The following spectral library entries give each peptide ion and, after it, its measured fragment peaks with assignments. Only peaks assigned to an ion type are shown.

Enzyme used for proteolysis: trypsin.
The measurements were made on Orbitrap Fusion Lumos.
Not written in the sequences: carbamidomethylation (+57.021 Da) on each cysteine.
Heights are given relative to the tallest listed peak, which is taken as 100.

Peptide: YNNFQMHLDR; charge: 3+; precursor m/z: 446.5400
101.071 3 [immonium Q]
104.052 1 [immonium M]
110.071 6 [immonium H]
120.081 17 [immonium F]
136.075 100 [immonium Y]
175.119 17 [y1]
229.093 7 [int(NN)]
234.123 8 [int(NF-CO)]
261.087 5 [b2-NH3]
262.118 2 [int(NF)]
269.107 2 [int(MH)]
276.132 4 [int(FQ)]
278.113 6 [b2]
290.145 8 [y2]
376.161 5 [int(NNF)]
390.177 2 [int(NFQ)]
391.191 4 [y6-H2O^2]
403.229 19 [y3]
523.266 2 [y4-NH3]
540.288 39 [y4]
671.328 44 [y5]
781.378 2 [y6-H2O]
782.361 19 [y6-NH3]
799.385 23 [y6]
946.455 16 [y7]
1043.470 2 [y8-NH3]
1060.495 3 [y8]
1157.515 5 [y9-NH3]
Certainty: 0.99

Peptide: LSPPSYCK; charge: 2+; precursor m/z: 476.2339
129.102 46 [y1-H2O]
130.086 32 [y1-NH3]
136.075 66 [immonium Y]
147.112 45 [y1]
173.128 38 [a2]
183.113 9 [b2-H2O]
201.123 16 [b2]
307.143 7 [y2]
327.648 15 [y5^2]
467.234 13 [precursor-H2O^2]
470.206 6 [y3]
557.240 11 [y4]
654.291 59 [y5]
751.342 100 [y6]
838.368 11 [y7]
Certainty: 0.99

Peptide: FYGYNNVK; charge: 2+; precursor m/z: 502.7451
120.080 100 [immonium F]
129.102 43 [y1-H2O]
130.086 21 [y1-NH3]
136.075 78 [immonium Y]
147.112 66 [y1]
246.181 24 [y2]
283.143 63 [a2]
339.165 21 [y6-NH3^2]
360.224 8 [y3]
449.179 9 [int(GYNN)]
474.269 7 [y4]
694.352 98 [y6]
857.415 12 [y7]
Certainty: 0.99

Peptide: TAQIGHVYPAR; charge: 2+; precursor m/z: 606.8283
101.071 38 [immonium Q]
110.071 22 [immonium H]
136.075 9 [immonium Y]
145.096 17 [a2]
173.090 26 [b2]
175.119 45 [y1]
237.132 10 [int(HV)]
301.147 30 [b3]
308.171 10 [int(IGH)]
326.176 12 [y3-NH3]
343.205 25 [y3]
456.754 18 [y8^2]
506.272 52 [y4]
520.789 9 [y9^2]
556.302 14 [y10^2]
742.390 39 [y6]
799.420 100 [y7]
912.490 40 [y8]
1023.524 42 [y9-NH3]
Certainty: 0.99

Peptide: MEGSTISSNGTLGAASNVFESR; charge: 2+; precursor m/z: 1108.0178
104.052 7 [immonium M]
175.119 12 [y1]
233.095 10 [a2]
245.127 4 [y2-NH3]
261.090 21 [b2]
262.151 35 [y2]
318.111 22 [b3]
359.191 4 [int(GSTI)]
387.134 8 [b4-H2O]
391.194 12 [y3]
405.141 7 [b4]
488.182 8 [b5-H2O]
506.189 6 [b5]
521.241 5 [y4-NH3]
538.262 20 [y4]
601.261 5 [b6-H2O]
637.330 7 [y5]
734.341 4 [y6-NH3]
751.372 11 [y6]
838.404 35 [y7]
909.443 38 [y8]
980.470 27 [y9]
1020.461 6 [y10-NH3]
1037.497 100 [y10]
1150.585 44 [y11]
1251.620 24 [y12]
1308.648 54 [y13]
1422.699 33 [y14]
1491.700 6 [y15-H2O]
1509.714 32 [y15]
1579.715 10 [y16-NH3]
1596.759 90 [y16]
1709.833 15 [y17]
Certainty: 0.99

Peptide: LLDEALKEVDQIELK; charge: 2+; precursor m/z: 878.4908
129.102 65 [y1-H2O]
130.086 21 [y1-NH3]
147.113 80 [y1]
199.180 83 [a2]
227.176 41 [b2]
245.075 24 [int(DE)]
260.198 85 [y2]
316.111 99 [int(DEA)]
342.201 53 [b3]
371.230 28 [y3-H2O]
389.239 34 [y3]
429.197 47 [int(LDEA)]
471.243 23 [b4]
542.281 46 [b5]
613.362 25 [y5-NH3]
630.388 24 [y5]
655.363 23 [b6]
745.405 25 [y6]
844.475 20 [y7]
973.516 30 [y8]
1101.619 100 [y9]
1214.698 29 [y10]
Certainty: 0.99